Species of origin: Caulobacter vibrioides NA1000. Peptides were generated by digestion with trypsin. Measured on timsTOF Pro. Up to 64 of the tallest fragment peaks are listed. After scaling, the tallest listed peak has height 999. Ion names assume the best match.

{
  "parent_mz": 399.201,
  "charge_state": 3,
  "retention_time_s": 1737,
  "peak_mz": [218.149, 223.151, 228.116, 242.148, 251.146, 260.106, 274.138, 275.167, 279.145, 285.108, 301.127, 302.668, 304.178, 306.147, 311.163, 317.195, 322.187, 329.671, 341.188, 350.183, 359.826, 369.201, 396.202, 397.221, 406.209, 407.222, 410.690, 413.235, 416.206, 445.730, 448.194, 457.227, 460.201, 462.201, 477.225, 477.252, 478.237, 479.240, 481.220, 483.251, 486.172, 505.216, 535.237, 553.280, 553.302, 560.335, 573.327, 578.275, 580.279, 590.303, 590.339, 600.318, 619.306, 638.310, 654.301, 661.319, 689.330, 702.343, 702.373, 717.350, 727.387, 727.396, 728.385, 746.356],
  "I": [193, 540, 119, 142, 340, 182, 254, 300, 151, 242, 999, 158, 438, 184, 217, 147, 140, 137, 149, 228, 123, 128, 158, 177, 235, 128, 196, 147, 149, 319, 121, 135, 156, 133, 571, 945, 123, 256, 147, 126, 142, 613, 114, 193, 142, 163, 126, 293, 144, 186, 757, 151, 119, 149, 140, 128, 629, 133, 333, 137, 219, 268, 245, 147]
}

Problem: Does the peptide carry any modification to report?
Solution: No, there is none to report.

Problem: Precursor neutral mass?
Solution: Mass (neutral) 1194.581 Da, computed as (m/z − 1.00728) × 3.

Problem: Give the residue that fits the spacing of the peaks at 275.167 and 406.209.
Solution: Gap: 131.042 | Match: methionine (M) | Residue mass: 131.040

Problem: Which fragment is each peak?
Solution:
218.149 → y2 +AK
275.167 → y3 +G
406.209 → y4 +M
477.252 → y5 +A
590.339 → y6 +I
727.396 → y7 +H
445.730 → y8^2+ +Y
306.147 → b3 +TGF
260.106 → int(AMG)
322.187 → int(HIA)
505.216 → int(GFYH)

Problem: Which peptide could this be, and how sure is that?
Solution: TGFYHIAMGAK (99%)

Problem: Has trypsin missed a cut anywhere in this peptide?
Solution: Missed sites: 0.

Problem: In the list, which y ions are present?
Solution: y2, y3, y4, y5, y6, y7 and y8.

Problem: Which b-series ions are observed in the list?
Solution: b3.